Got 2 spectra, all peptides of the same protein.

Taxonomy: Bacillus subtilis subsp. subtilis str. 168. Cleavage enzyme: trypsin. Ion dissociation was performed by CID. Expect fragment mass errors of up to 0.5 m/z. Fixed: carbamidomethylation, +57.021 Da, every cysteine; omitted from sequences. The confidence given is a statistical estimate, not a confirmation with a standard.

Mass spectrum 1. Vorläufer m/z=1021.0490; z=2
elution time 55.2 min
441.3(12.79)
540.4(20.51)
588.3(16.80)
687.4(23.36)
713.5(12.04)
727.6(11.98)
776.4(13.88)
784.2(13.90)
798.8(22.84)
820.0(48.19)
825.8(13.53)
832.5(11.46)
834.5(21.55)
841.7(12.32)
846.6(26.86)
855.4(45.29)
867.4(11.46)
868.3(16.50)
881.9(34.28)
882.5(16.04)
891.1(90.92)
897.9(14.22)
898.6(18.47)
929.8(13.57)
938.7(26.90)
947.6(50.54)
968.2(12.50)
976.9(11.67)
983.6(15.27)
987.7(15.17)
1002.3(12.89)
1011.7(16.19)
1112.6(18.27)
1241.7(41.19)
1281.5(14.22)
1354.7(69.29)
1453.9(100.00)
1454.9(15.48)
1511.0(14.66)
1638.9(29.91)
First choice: RQAAITQEITEIVGGAAALE
Probability correct: 0.99
Alternative assignments: none
Assignments:
1453.9 b13
891.1 b18++
1354.7 b12
947.6 b19++
820.0 b16++
855.4 b17++
1241.7 b11
1638.9 b16
687.4 y8
540.4 b5
898.6 b8
1112.6 b10
588.3 y7
1011.7 b9
1454.9 b13 13C
983.6 a9
1511.0 b14
727.6 b13++

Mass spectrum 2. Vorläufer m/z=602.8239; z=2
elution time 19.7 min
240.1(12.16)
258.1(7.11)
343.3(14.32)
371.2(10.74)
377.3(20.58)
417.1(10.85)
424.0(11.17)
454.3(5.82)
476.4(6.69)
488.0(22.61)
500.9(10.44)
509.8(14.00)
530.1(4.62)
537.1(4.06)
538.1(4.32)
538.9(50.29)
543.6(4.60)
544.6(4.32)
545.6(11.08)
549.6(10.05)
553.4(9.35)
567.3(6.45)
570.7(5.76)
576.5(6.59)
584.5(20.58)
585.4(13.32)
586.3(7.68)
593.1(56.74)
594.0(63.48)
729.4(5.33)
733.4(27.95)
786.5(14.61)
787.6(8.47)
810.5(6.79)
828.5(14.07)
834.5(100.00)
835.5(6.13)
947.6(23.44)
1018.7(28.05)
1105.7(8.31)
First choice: VSAITQEVTEK
Probability correct: 0.99
Alternative assignments: none
Assignments:
834.5 y7
594.0 prec-H2O++
1018.7 y9
733.4 y6
947.6 y8
377.3 y3
343.3 a4
828.5 b8
509.8 y9++
240.1 b3-H2O
371.2 b4
500.9 y9-H2O++
553.4 y10++
1105.7 y10
810.5 b8-H2O
476.4 y4
835.5 y7 13C
454.3 b5-H2O
729.4 b7

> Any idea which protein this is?
ATP synthase gamma chain (atpG, P37810).

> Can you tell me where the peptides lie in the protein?
VSAITQEVTEK (176-186), RQAAITQEITEIVGGAAALE (268-287).

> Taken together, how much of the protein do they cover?
Residue count: 31 covered of 287 total (11%).